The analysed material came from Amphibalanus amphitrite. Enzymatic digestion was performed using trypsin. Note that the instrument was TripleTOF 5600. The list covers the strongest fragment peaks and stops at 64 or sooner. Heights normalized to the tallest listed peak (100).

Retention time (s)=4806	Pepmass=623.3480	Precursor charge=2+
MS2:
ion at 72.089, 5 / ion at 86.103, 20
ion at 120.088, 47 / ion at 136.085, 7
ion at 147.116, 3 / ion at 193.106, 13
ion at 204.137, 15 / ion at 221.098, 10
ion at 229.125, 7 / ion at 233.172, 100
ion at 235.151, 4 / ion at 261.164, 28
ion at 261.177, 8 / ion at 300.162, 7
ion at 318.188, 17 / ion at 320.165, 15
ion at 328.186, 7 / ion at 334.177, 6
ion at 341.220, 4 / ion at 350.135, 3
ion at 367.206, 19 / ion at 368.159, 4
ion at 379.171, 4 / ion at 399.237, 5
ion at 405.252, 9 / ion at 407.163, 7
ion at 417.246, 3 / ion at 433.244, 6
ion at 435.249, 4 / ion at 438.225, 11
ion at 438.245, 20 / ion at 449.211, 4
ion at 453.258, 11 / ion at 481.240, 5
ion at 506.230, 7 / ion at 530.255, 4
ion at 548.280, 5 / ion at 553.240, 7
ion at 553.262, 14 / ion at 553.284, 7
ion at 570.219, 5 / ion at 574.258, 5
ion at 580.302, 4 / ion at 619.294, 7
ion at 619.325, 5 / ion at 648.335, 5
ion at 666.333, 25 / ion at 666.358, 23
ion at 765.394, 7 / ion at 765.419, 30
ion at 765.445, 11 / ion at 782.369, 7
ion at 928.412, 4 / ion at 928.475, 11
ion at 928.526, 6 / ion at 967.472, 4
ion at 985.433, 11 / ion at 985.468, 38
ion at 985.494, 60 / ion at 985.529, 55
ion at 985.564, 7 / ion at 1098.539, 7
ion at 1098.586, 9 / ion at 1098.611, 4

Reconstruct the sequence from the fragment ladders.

In neutral form, the 2+ precursor at m/z 623.3480 has a mass of 1244.681 Da.

The y-ion series, read from the C-terminus, with a start of 19.018 (water plus a proton):
y1 147.116: +128.098 = K
y2 204.137: +57.021 = G
y3 367.206: +163.069 = Y
y4 438.225: +71.019 = A
y5 553.262: +115.037 = D
y6 666.358: +113.096 = L/I
y7 765.419: +99.061 = V
y8 928.475: +163.056 = Y
y9 985.494: +57.019 = G
y10 1098.586: +113.092 = L/I
MH+ exceeds the last y ion by 147.10, corresponding to F

For the b series, read from the N-terminus and start from a proton (1.007):
b2 261.164: +260.157 = a gap that fits F + L/I (order open)
b3 318.188: +57.024 = G
b4 481.240: +163.052 = Y
b5 580.302: +99.062 = V

Peptide: FLGYVIDAYGK | calculated mass: 1244.644 Da. Caveat: nothing in these steps tells L from I.

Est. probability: 99%
Interpreted peaks:
233.172 a2
985.494 y9
765.419 y7
261.164 b2
666.358 y6
367.206 y3
318.188 b3
204.137 y2
320.165 internal GYV
553.262 y5
928.475 y8
438.225 y4
453.258 a4
1098.586 y10
300.162 b3-H2O
407.163 internal DAYG
328.186 internal VID
334.177 internal LGY
433.244 internal LGYV
648.335 y6-H2O
481.240 b4
580.302 b5
967.472 y9-H2O
350.135 internal DAY
147.116 y1